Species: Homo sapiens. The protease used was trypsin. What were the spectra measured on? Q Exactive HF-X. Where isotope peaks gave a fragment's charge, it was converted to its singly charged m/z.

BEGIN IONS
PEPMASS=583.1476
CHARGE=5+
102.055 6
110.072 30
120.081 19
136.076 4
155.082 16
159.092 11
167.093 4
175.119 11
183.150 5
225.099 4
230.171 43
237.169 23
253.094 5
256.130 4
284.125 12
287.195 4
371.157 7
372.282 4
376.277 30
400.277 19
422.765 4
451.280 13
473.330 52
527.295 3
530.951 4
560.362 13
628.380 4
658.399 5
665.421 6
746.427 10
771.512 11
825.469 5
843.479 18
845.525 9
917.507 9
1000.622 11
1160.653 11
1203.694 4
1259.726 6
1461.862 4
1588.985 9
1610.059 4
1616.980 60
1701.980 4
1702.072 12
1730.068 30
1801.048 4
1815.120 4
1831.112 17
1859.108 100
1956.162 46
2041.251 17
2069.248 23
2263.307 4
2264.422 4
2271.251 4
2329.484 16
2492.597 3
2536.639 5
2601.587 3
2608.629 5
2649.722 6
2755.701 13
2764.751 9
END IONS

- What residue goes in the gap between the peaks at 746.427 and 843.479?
  Gap: 97.052 | Match: proline (P) | Residue mass: 97.053

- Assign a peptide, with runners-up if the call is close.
  (tmt)-K(tmt)GQEVC(cam)VK(tmt)IEPIPGESPK(tmt)
Confidence in the match: secure, 98%

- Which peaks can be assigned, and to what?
  b10 = 1859.108, b8 = 1616.980, y2 = 473.330, b11 = 1956.162, whole tag = 230.171, b9 = 1730.068, y1 = 376.277, b12 = 2069.248, y2^2 = 237.169, y6 = 843.479, a10 = 1831.112, a12 = 2041.251, int PG = 155.082, y3 = 560.362, b4^2 = 451.280, int PGE = 284.125, a9 = 1702.072, b5 = 1000.622, b6 = 1160.653, y5 = 746.427, a8 = 1588.985, int PGES = 371.157, b7 = 1259.726, imm. E = 102.055, y6-H2O = 825.469

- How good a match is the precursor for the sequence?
  The theoretical m/z is 583.1478, which gives an error of -0.3 ppm.

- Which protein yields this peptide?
  Eukaryotic translation initiation factor 5B (EIF5B, O60841), residues 1153 to 1170.